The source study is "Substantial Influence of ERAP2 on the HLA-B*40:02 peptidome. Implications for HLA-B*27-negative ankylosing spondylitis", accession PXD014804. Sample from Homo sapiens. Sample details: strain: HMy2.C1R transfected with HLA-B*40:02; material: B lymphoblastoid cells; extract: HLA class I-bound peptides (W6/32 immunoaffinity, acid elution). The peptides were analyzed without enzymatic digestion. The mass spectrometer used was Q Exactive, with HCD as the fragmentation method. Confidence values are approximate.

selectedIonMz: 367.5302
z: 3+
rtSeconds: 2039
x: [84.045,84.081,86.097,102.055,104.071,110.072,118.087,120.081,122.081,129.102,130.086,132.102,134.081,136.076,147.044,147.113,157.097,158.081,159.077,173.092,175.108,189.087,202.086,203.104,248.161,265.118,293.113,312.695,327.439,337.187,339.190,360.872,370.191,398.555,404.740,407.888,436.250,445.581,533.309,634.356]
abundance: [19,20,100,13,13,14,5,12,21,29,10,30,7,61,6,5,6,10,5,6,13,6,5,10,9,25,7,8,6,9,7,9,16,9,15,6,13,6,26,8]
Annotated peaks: 86.10 (L/I immonium) | 136.08 (Y immonium) | 132.10 (y1) | 265.12 (a2) | 84.08 (K-NH3 immonium) | 84.05 (E-H2O immonium) | 404.74 (y8^2) | 110.07 (H immonium) | 102.06 (E immonium) | 312.70 (y6^2) | 293.11 (b2)
Candidate peptides:
- YEPSHGAKVL, probability 90%
Modified residues: none
Molecular formula: C50H77N13O15
Precursor mass error: +2.3 ppm
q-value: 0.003
Species: Homo sapiens
Order not shown by the fragments: Y1-E2, P3-S4, H5-V9